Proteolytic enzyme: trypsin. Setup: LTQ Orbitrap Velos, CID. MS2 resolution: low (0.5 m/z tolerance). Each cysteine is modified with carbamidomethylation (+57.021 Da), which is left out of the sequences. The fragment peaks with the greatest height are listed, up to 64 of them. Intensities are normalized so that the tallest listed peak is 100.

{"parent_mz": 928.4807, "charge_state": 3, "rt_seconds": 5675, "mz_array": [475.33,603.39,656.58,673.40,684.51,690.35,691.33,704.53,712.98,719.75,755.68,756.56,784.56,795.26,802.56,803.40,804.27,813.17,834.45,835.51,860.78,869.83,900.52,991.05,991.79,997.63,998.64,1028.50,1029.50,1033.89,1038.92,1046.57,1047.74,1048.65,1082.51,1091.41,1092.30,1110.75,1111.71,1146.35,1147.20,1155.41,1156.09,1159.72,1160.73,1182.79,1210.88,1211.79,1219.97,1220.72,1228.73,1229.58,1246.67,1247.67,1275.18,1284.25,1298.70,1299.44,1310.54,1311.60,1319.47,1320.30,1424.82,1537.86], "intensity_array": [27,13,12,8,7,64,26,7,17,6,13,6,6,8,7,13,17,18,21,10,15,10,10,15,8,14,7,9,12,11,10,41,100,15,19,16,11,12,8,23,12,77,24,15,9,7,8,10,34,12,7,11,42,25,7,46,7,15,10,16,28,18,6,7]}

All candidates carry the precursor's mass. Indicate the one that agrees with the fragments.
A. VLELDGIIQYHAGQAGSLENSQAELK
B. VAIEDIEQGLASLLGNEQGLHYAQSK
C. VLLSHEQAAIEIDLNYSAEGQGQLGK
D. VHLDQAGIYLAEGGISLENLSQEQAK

D. Counting the matched b and y ions gives 4 for A, 4 for B, 4 for C and 23 for D.

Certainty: confident
Ion assignments: [(475.33, "y4"), (603.39, "y5"), (690.35, "y6"), (803.40, "y7"), (1046.57, "y9"), (1159.72, "y10"), (1246.67, "y11"), (834.45, "b8"), (997.63, "b9"), (1110.75, "b10"), (684.51, "b13^2"), (1424.82, "b14"), (712.98, "b14^2"), (1537.86, "b15"), (813.17, "b16^2"), (869.83, "b17^2"), (991.05, "b19^2"), (1047.74, "b20^2"), (1091.41, "b21^2"), (1155.41, "b22^2"), (1219.97, "b23^2"), (1319.47, "b25^2"), (673.40, "y6-17"), (900.52, "y8-17"), (1028.50, "y9-18"), (1029.50, "y9-17"), (1228.73, "y11-18"), (1146.35, "b22-18^2"), (1210.88, "b23-18^2"), (691.33, "y6 M+1"), (835.51, "b8 M+1"), (998.64, "b9 M+1"), (1111.71, "b10 M+1"), (1160.73, "y10 M+1"), (1247.67, "y11 M+1")]